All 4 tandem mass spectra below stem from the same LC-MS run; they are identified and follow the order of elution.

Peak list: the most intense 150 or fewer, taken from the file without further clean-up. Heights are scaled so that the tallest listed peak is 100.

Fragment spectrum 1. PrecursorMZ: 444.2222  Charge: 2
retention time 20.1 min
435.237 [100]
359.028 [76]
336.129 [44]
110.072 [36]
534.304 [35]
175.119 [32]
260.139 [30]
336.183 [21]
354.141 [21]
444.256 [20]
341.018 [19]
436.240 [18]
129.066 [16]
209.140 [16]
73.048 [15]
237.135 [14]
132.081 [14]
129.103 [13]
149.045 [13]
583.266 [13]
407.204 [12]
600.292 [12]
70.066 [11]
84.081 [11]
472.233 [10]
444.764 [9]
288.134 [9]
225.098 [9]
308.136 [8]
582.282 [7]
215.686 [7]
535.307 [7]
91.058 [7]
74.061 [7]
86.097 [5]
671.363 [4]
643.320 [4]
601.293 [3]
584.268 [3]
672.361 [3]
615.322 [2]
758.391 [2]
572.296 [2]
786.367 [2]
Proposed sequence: ESHVPYR (prob. 0.99)
Mods: none | Theoretical neutral mass: 886.4297 Da | Precursor mass error: +0.1 ppm | Bond coverage: 5 of 6
Ion assignments: {"70.066": "imm P", "110.072": "imm H", "175.119": "y1", "209.140": "internal HV-CO", "225.098": "internal SH", "237.135": "internal HV", "336.129": "b3-H2O", "336.183": "y5^2", "354.141": "b3", "435.237": "y3", "436.240": "y3 M+1", "534.304": "y4", "535.307": "y4 M+1", "671.363": "y5", "672.361": "y5 M+1", "758.391": "y6"}

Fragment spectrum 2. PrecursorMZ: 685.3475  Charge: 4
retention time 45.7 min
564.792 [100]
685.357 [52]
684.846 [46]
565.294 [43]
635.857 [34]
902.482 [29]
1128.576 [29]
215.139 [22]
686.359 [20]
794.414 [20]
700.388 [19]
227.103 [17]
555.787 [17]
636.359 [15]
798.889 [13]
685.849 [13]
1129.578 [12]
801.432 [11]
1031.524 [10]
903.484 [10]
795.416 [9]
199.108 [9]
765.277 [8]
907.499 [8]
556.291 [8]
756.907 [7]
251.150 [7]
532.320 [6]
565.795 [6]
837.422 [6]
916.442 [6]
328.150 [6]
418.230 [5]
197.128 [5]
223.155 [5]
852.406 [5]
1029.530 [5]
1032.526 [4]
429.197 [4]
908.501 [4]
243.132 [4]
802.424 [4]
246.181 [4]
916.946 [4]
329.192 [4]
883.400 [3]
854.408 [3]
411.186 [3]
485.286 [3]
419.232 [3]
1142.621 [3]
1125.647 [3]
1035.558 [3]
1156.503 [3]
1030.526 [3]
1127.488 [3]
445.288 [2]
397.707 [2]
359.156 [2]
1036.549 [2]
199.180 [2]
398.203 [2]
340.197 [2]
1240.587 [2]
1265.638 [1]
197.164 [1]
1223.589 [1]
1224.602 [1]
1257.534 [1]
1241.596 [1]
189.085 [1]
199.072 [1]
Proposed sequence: HLDGIEHTKEDVVTEQIDFSAARK (prob. 0.90)
Mods: none | Theoretical neutral mass: 2737.3671 Da | Precursor mass error: -2.3 ppm | Bond coverage: 9 of 23 | From protein: PALM2-AKAP2 fusion protein (Pakap, O54931)
Ion assignments: {"223.155": "a2", "251.150": "b2", "340.197": "y6^2", "397.707": "y7^2", "445.288": "y4", "532.320": "y5", "794.414": "y7", "795.416": "y7 M+1", "852.406": "b15^2", "907.499": "y8", "908.501": "y8 M+1", "916.442": "b16^2", "916.946": "b16^2 M+1", "1031.524": "b9", "1032.526": "b9 M+1", "1035.558": "y9", "1265.638": "y11"}

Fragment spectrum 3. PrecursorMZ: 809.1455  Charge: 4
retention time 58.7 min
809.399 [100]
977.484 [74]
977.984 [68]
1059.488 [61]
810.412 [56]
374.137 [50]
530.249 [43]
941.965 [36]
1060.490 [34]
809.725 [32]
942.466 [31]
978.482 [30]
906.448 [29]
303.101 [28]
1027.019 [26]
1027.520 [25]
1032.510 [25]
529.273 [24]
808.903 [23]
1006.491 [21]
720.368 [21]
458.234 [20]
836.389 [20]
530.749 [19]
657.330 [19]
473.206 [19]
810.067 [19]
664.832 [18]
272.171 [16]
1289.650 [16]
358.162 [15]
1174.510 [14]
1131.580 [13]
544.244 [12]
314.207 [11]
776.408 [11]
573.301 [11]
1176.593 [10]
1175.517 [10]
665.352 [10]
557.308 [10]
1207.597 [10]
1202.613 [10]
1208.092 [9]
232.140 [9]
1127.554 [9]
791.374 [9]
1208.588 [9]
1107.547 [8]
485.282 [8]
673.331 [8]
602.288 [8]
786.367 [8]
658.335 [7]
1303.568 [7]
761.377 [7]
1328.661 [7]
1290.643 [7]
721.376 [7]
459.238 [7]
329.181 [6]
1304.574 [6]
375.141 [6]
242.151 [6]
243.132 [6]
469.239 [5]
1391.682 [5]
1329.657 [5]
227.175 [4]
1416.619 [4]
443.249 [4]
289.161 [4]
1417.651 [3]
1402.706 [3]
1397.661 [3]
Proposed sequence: RDTSLFPFEKEGPHYTPPISNYQAPEGR (prob. 0.90)
Mods: none | Theoretical neutral mass: 3232.5578 Da | Precursor mass error: -1.5 ppm | Bond coverage: 9 of 27 | From protein: Large ribosomal subunit protein mL40 (Mrpl40, Q9Z2Q5)
Ion assignments: {"232.140": "y2", "458.234": "y4", "459.238": "y4 M+1", "529.273": "y5", "573.301": "b5", "602.288": "b15^3", "657.330": "y6", "658.335": "y6 M+1", "664.832": "y12^2", "720.368": "b6", "721.376": "b6 M+1", "1207.597": "b21^2", "1208.092": "b21^2 M+1", "1208.588": "b21^2 M+2", "1328.661": "y12", "1329.657": "y12 M+1"}
Further peaks fit a co-eluting peptide: LLSQGLAVYASPENR [z=2] - b2 227.175, y2 289.161, b3 314.207, y6 673.331, y7 836.389, y9 1006.491, y13 1391.682

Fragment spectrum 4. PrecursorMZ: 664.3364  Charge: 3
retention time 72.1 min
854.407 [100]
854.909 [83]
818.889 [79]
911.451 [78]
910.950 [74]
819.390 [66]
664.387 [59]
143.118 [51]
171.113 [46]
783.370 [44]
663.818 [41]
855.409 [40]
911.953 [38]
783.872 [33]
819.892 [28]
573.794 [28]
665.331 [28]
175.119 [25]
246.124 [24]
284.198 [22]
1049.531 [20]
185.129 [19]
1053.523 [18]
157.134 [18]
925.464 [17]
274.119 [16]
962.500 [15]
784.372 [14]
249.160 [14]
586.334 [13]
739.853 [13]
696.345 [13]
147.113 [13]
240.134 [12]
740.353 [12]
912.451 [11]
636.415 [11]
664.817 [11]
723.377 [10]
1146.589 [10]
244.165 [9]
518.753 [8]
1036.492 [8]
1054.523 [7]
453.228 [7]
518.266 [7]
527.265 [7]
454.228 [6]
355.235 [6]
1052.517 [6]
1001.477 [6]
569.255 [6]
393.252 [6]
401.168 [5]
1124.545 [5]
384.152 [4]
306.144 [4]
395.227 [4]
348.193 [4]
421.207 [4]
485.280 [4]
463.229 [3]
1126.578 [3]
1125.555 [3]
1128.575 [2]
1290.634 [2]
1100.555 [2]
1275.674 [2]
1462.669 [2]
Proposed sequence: AVLAASSSYFRDLFNSSR (prob. 0.99)
Mods: none | Theoretical neutral mass: 1989.9908 Da | Precursor mass error: -1.7 ppm | Bond coverage: 9 of 17 | From protein: Nucleus accumbens-associated protein 1 (Nacc1, Q7TSZ8)
Ion assignments: {"143.118": "a2", "157.134": "internal LA-CO", "171.113": "b2", "175.119": "y1", "185.129": "internal LA", "284.198": "b3", "355.235": "b4", "463.229": "y4", "696.345": "y11^2", "723.377": "y6", "739.853": "y12^2", "740.353": "y12^2 M+1", "783.370": "y13^2", "783.872": "y13^2 M+1", "784.372": "y13^2 M+2", "818.889": "y14^2", "819.390": "y14^2 M+1", "819.892": "y14^2 M+2", "854.407": "y15^2", "854.909": "y15^2 M+1", "855.409": "y15^2 M+2", "910.950": "y16^2", "911.451": "y16^2 M+1", "911.953": "y16^2 M+2", "912.451": "y16^2 M+3", "1124.545": "y9-NH3", "1125.555": "y9-NH3 M+1"}

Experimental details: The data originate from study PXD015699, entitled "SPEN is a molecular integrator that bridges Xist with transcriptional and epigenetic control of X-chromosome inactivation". The sample originates from Mus musculus. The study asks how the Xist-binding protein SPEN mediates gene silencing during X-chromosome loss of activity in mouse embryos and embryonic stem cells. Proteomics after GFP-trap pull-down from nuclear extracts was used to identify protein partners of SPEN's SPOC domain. Experimental condition: material: nuclear extract; extract: GFP-trap immunoprecipitate. Protease for the digest: trypsin. Run on Q Exactive HF-X, fragmented with HCD.